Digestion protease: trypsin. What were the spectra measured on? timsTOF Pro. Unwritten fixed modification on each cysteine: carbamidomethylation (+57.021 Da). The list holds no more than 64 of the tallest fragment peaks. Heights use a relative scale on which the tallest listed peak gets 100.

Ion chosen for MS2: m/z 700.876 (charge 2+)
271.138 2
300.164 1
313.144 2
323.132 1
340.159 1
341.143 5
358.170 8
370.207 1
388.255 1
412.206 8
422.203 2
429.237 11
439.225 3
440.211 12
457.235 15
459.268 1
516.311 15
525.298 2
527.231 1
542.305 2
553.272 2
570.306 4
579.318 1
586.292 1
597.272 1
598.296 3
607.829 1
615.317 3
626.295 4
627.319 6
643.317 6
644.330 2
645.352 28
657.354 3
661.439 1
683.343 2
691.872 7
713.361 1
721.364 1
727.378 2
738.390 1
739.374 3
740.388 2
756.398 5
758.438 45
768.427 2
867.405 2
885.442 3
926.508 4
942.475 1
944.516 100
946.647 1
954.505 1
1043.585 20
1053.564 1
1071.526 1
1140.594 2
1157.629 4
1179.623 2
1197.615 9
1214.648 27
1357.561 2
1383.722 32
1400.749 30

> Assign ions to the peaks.
m/z 388.255: y4
m/z 516.311: y6 +GA
m/z 645.352: y7 +E
m/z 758.438: y8 +L
m/z 944.516: y9 +W
m/z 1043.585: y10 +V
m/z 1157.629: y11 +N
m/z 579.318: y11²⁺
m/z 1214.648: y12 +G
m/z 607.829: y12²⁺
m/z 657.354: y13²⁺ +V
m/z 358.170: b4
m/z 457.235: b5 +V
m/z 643.317: b6 +W
m/z 756.398: b7 +L
m/z 885.442: b8 +E
m/z 942.475: b9 +G
m/z 926.508: y9-H2O
m/z 1140.594: y11-NH3
m/z 570.306: y11-H2O²⁺
m/z 1197.615: y12-NH3
m/z 340.159: b4-H2O
m/z 341.143: b4-NH3
m/z 439.225: b5-H2O
m/z 440.211: b5-NH3
m/z 626.295: b6-NH3
m/z 738.390: b7-H2O
m/z 739.374: b7-NH3
m/z 691.872: precursor-H2O²⁺
m/z 1400.749: precursor
m/z 271.138: internal VGN
m/z 370.207: internal VGNV

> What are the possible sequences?
SVGNVWLEGAGLAK
Confidence: 0.99

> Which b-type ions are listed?
b4, b5, b6, b7, b8 and b9.

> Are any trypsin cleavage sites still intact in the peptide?
There are none.